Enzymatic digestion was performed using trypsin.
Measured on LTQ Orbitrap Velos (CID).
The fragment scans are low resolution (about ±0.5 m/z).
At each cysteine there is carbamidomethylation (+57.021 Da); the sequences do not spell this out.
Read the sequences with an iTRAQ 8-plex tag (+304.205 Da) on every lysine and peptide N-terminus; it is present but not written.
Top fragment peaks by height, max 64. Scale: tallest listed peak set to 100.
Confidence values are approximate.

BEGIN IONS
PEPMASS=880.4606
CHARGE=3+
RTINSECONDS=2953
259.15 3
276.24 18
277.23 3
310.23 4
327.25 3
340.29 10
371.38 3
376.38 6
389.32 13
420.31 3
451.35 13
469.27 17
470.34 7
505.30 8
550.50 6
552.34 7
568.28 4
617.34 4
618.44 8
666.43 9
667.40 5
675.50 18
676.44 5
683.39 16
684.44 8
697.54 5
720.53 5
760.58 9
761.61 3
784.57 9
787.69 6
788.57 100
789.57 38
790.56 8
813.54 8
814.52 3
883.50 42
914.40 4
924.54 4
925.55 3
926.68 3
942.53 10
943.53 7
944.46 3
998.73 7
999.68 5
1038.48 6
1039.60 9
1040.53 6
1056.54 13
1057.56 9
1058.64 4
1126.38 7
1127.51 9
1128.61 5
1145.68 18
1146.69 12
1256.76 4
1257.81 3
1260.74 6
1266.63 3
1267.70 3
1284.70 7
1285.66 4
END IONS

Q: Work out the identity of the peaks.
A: 276.24 y2 | 371.38 y3-H2O | 376.38 b1 | 389.32 y3 | 505.30 b2 | 552.34 y4 | 618.44 b3 | 666.43 y5 | 675.50 b4 | 676.44 b4 isotope | 683.39 y11-H2O 2+ | 760.58 a5 | 788.57 b5 | 789.57 b5 isotope | 813.54 y6 | 814.52 y6 isotope | 924.54 y7-H2O | 942.53 y7 | 943.53 y7 isotope | 998.73 b7 | 999.68 b7 isotope | 1038.48 y8-H2O | 1039.60 y8-NH3 | 1040.53 y8-NH3 isotope | 1056.54 y8 | 1057.56 y8 isotope | 1256.76 b9 | 1257.81 b9 isotope | 1266.63 y10-H2O | 1267.70 y10-H2O isotope | 1284.70 y10 | 1285.66 y10 isotope

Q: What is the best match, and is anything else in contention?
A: {"AELGIPLEEVDLNEM[+15.9949]NYLTR": "strong, 90%"}

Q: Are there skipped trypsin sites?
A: None.

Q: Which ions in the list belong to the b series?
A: b1, b2, b3, b4, b5, b7 and b9.

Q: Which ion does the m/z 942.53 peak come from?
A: At m/z 942.53 the ion is y7, which denotes the last 7 residues (EMNYLTR), charge 1+.